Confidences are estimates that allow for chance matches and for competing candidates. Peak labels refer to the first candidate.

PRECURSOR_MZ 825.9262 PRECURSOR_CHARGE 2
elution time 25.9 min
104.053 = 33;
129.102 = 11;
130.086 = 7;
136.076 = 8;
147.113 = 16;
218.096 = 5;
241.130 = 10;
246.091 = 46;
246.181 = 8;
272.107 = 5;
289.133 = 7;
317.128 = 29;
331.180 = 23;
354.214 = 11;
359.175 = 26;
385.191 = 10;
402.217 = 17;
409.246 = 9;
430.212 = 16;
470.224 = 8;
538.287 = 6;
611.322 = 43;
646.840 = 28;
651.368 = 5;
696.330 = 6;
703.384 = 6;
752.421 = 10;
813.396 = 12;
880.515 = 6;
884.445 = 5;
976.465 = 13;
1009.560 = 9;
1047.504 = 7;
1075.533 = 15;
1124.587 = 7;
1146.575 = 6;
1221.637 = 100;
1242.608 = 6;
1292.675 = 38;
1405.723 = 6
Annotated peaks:
| m/z | ion |
|---|---|
| 104.053 | imm(M) |
| 129.102 | y1-H2O |
| 130.086 | y1-NH3 |
| 136.076 | imm(Y) |
| 147.113 | y1 |
| 218.096 | a3 |
| 246.091 | b3 |
| 246.181 | y2 |
| 331.180 | a4 |
| 359.175 | b4 |
| 402.217 | a5 |
| 409.246 | y3 |
| 430.212 | b5 |
| 470.224 | int PDEK |
| 538.287 | y4 |
| 611.322 | y10(2+) |
| 646.840 | y11(2+) |
| 651.368 | y5 |
| 703.384 | y12(2+) |
| 752.421 | y6 |
| 880.515 | y7 |
| 1009.560 | y8 |
| 1124.587 | y9 |
| 1221.637 | y10 |
| 1242.608 | b12 |
| 1292.675 | y11 |
Sequences that fit:
- GGMIAPDEKTLEYVK (almost certain, 99%)
Mods: none | Elemental formula: C73H119N17O24S | Calculated mass: 1649.8335 Da | Explained intensity: 78% | Cleavages seen: 12 of 14 | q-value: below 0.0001 | Source protein: 3-isopropylmalate dehydratase (Celly_2759, F0RAZ9) | Residues: 229-243 | Precursor neutral mass: 1649.838 Da

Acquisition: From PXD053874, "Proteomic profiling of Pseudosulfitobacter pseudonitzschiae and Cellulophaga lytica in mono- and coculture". Organisms in this study: Cellulophaga lytica and Pseudosulfitobacter pseudonitzschiae. Sample details: material: cells from agar colonies; medium: RMAR agar (1.2% agar). The peptides result from digestion with trypsin. Instrument: Orbitrap Exploris 480; fragmentation: HCD.